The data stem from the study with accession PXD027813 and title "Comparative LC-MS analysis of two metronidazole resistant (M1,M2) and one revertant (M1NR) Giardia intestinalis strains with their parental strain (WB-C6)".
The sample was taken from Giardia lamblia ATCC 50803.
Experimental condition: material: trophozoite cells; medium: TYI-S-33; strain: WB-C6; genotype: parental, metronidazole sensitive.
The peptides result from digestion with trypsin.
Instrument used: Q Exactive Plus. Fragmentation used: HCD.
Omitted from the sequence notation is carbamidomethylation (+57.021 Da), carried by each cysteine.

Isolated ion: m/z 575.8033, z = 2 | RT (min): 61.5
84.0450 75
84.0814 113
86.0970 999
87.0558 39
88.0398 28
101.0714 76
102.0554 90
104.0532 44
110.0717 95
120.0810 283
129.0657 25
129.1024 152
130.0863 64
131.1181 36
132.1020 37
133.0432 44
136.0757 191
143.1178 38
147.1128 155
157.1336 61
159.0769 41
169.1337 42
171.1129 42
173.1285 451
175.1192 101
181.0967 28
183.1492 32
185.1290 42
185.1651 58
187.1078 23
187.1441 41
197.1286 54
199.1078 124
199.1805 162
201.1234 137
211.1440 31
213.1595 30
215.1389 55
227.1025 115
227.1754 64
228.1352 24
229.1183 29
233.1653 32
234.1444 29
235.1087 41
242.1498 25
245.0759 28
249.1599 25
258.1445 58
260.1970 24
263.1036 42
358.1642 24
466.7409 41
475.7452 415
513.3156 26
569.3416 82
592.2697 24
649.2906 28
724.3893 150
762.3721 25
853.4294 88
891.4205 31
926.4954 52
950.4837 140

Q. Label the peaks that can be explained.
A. y1 +K 147.1128 | y6 724.3893 | y7 +E 853.4294 | y8 +P 950.4837 | y8^2+ 475.7452 | b2 +SI 201.1234 | b7 762.3721 | y1-H2O 129.1024 | y1-NH3 130.0863 | y2-H2O 258.1445 | y8-H2O^2+ 466.7409 | a2 173.1285 | IP-CO internal 183.1492 | TL-CO internal 187.1441 | TL-H2O internal 197.1286 | PE-CO internal 199.1078 | IP internal 211.1440 | TL internal 215.1389 | PE internal 227.1025 | SF internal 235.1087 | E-H2O immonium 84.0450 | K-NH3 immonium 84.0814 | L/I immonium 86.0970 | E immonium 102.0554 | F immonium 120.0810

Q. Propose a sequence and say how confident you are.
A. SIPESFTLEK (99%)